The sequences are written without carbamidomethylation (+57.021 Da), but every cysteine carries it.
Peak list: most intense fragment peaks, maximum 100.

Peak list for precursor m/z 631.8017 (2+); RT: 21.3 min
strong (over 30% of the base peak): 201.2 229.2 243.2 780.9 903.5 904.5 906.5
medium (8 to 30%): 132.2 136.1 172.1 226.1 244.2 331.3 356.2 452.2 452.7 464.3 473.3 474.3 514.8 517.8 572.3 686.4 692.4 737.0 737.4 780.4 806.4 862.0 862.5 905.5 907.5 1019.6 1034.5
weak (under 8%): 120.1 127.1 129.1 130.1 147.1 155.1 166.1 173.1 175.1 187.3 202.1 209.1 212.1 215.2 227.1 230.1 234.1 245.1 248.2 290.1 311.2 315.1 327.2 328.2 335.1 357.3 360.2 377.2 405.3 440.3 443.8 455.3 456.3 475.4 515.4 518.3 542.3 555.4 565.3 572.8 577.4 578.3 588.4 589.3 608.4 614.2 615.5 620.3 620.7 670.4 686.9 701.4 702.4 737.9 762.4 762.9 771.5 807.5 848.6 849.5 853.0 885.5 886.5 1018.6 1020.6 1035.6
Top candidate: DLMPNDLTESK
Probability: 0.99
Modified residues: none
Elemental formula: C52H87N13O21S
Theoretical neutral mass: 1261.5860 Da
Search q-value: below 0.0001
From protein: Methylphosphonate synthase (mpnS, A9A1T2)
Location: 300-310
Neutral mass: 1261.589 Da
Fragment matches: 903.5 -> y8, 229.2 -> b2, 201.2 -> a2, 904.5 -> y8 isotope, 452.2 -> y8 2+, 517.8 -> y9 2+, 686.4 -> b6, 806.4 -> y7, 1034.5 -> y9, 692.4 -> y6, 464.3 -> y4, 1035.6 -> y9 isotope, 234.1 -> y2, 577.4 -> y5, 129.1 -> y1-H2O, 886.5 -> y8-NH3, 360.2 -> b3, 885.5 -> y8-H2O, 807.5 -> y7 isotope, 147.1 -> y1, 578.3 -> y5 isotope

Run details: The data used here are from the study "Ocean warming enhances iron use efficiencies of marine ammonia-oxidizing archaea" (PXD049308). The sample is from Nitrosopumilus maritimus SCM1. Protease: trypsin. The instrument in this experiment was Orbitrap Fusion. Fragments were measured at unit resolution, so match them within 0.5 m/z.